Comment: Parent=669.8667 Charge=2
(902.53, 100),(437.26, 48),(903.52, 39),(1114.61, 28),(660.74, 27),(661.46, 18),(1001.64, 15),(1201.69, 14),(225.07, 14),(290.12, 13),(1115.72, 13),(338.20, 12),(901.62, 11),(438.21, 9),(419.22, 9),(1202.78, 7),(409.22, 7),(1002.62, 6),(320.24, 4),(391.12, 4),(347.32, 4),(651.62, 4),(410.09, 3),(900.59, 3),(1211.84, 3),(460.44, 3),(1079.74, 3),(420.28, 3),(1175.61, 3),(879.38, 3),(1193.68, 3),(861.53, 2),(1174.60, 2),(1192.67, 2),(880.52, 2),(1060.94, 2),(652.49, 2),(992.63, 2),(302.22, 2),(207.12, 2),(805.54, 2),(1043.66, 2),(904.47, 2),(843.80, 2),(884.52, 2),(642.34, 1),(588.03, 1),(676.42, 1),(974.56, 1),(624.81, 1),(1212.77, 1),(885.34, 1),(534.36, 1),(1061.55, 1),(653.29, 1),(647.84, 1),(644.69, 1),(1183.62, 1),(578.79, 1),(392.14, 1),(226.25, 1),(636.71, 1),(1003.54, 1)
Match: HSLVPQ(deam)SQ(deam)ISLK - almost certain, 98%
Modified residues: deamidation on Q6 and deamidation on Q8
Elemental formula: C59H99N15O20
Error: -0.2 ppm
Bond coverage: 8 of 11
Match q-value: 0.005
From protein: Caprin family member 2 (Caprin2, A0ABK0M449)
Position in protein: 555-566
Species: Rattus norvegicus
Neutral mass: 1337.719 Da
Stretches of unproven order: P5-Q8
What each peak is: b_2+ 225.07, b_3-H2O+ 320.24, b_3+ 338.20, y_3+ 347.32, a_4+ 409.22, b_4-H2O+ 419.22, b_4+ 437.26, b_4+ isotope 438.21, y_4+ 460.44, parent-H2O++ 660.74, b_8-H2O+ 861.53, b_8+ 879.38, y_8+ 902.53, y_8+ isotope 903.52, b_9+ 992.63, y_9+ 1001.64, y_9+ isotope 1002.62, b_10+ 1079.74, y_10+ 1114.61, y_10+ isotope 1115.72, b_11-H2O+ 1174.60, b_11-NH3+ 1175.61, b_11+ 1192.67, y_11+ 1201.69, y_11+ isotope 1202.78

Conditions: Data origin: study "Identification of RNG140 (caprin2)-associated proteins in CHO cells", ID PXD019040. This sample is of Rattus norvegicus origin. Peptides were generated by digestion with trypsin. The spectra were recorded on LTQ Orbitrap Elite. Fragments were measured at unit resolution, so match them within 0.5 m/z.